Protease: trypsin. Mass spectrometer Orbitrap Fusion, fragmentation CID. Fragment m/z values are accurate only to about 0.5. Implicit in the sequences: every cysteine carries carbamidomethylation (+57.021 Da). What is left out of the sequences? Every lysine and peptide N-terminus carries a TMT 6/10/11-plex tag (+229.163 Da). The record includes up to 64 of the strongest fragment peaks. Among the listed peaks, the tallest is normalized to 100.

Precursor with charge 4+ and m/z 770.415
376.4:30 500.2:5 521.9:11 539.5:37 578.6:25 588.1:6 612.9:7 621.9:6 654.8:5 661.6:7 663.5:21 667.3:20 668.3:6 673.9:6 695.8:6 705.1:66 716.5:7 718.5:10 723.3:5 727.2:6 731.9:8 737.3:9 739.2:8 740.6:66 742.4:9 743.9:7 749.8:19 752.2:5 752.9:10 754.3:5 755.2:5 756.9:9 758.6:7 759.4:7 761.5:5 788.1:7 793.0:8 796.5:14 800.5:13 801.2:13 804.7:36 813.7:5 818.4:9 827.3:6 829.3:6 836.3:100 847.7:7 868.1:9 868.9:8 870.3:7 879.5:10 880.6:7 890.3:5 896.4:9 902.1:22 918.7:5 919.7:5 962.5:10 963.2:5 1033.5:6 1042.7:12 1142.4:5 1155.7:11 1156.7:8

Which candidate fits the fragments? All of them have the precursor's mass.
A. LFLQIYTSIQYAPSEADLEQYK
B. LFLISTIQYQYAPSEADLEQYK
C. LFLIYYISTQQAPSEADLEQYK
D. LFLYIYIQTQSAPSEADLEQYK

Answer: C

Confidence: confident, 99%
Fragment ions:
y1 376.4
b6^2+ 521.9
y2 539.5
b7^2+ 578.6
y3 667.3
y3 isotope 668.3
y10^2+ 705.1
b4 716.5
y11^2+ 740.6
y4 796.5
b11^2+ 800.5
y12^2+ 804.7
b12^2+ 836.3
b5 879.5
b5 isotope 880.6
y15^2+ 962.5
b6 1042.7
b7 1155.7
b7 isotope 1156.7